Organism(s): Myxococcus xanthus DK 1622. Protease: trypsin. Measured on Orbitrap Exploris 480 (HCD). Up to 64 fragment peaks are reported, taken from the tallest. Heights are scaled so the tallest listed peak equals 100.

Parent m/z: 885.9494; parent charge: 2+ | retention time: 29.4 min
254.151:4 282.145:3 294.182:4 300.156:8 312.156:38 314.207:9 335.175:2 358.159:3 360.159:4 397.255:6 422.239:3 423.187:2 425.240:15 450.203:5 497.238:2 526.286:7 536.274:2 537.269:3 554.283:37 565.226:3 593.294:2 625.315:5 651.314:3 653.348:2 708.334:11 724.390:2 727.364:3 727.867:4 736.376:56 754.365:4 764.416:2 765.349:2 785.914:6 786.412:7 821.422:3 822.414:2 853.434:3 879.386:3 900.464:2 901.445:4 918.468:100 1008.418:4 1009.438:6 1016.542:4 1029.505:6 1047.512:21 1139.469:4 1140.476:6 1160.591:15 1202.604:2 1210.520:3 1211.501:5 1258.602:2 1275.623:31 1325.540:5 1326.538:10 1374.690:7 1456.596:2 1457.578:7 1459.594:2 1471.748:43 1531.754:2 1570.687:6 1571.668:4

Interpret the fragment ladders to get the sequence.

Neutral mass 1769.884 Da (precursor m/z 885.9494, 2+).

y series | from C-terminus | start H2O + H+ (19.018):
y2 294.182: +275.164 = a gap (could be F + K, in either order)
y3 422.239: +128.057 = Q
y4 537.269: +115.030 = D
y5 651.314: +114.045 = N
y6 708.334: +57.020 = G
y7 821.422: +113.088 = L/I
y8 918.468: +97.046 = P
y9 1047.512: +129.044 = E
y10 1160.591: +113.079 = L/I
y11 1275.623: +115.032 = D
y12 1374.690: +99.067 = V
y13 1471.748: +97.058 = P
Step from the final y ion to the whole peptide (MH+): 299.14 = a gap (could be L/I + W, in either order)

b ladder, starting at 1.007 for a proton, read from the N-terminus:
b ion 300.156: +299.149 = a gap (could be L/I + W, in either order)
b ion 724.390: +424.234 = an unassigned stretch
b ion 853.434: +129.044 = E

What the steps support is [gap 299.149]PVDLEPLGNDQ[gap 275.164]; they leave the rest open. Each L may be isoleucine.

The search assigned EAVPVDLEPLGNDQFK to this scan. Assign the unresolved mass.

- EAV: calculated 299.148, observed 299.149
- FK: calculated 275.163, observed 275.164
Calculated mass 1769.884 Da; observed 1769.884 Da.

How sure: confident
Assigned peaks:
282.145 → b3-H2O
294.182 → y2
300.156 → b3
312.156 → int(PVD)
358.159 → int(DLE)
422.239 → y3
425.240 → int(PVDL)
497.238 → int(PLGND)
537.269 → y4
554.283 → int(PVDLE)
593.294 → b6-H2O
651.314 → y5
708.334 → y6
724.390 → b7
727.364 → y13-H2O^2
727.867 → y13-NH3^2
736.376 → y13^2
785.914 → y14^2
786.412 → y14^2 13C
821.422 → y7
853.434 → b8
900.464 → y8-H2O
901.445 → y8-NH3
918.468 → y8
1029.505 → y9-H2O
1047.512 → y9
1160.591 → y10
1258.602 → y11-NH3
1275.623 → y11
1374.690 → y12
1471.748 → y13